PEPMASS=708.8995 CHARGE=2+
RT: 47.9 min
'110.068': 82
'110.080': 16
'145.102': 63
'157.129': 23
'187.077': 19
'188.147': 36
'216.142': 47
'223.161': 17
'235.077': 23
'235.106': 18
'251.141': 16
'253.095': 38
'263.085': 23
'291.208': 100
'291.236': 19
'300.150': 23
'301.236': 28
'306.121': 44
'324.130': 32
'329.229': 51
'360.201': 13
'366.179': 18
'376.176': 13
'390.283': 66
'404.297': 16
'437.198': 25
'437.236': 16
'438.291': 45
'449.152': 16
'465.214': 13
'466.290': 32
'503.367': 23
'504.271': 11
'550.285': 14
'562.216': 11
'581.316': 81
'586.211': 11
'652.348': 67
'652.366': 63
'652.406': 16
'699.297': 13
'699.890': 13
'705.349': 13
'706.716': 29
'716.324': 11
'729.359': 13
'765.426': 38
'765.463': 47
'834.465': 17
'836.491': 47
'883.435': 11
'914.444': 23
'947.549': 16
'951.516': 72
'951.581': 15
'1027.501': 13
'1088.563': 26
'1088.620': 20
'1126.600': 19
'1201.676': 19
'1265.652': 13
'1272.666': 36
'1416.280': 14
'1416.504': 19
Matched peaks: 390.28 [y2 +VK(+144.10)], 503.37 [y3 +I], 652.37 [y4 +C(+45.99)], 765.46 [y5 +L], 836.49 [y6 +A], 951.52 [y7 +D], 1088.56 [y8 +H], 1201.68 [y9 +L], 329.23 [b2 +(+144.10)-AL], 466.29 [b3 +H], 581.32 [b4 +D], 652.35 [b5 +A], 765.43 [b6 +L], 914.44 [b7 +C(+45.99)], 1027.50 [b8 +I], 1126.60 [b9 +V], 301.24 [a2], 438.29 [a3], 699.89 [p-H2O++], 253.10 [int(HD)], 324.13 [int(HDA)], 366.18 [int(LHD)], 449.15 [int(DALC(+45.99))]
Interpretation: (+144.10)-ALHDALC(+45.99)IVK(+144.10)
Conf.: confident, 99%
Other possibilities: -
Monoisotopic mass: 1415.7872 Da | Precursor mass error: -2.0 ppm | Bonds covered: 9 of 9 | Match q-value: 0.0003

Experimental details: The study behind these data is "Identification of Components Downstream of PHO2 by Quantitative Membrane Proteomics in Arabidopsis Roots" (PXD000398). Sampled organism(s): Arabidopsis thaliana. The sample: material: root; fraction: SCX fraction 48. Protease for the digest: trypsin. Instrument | TripleTOF 5600.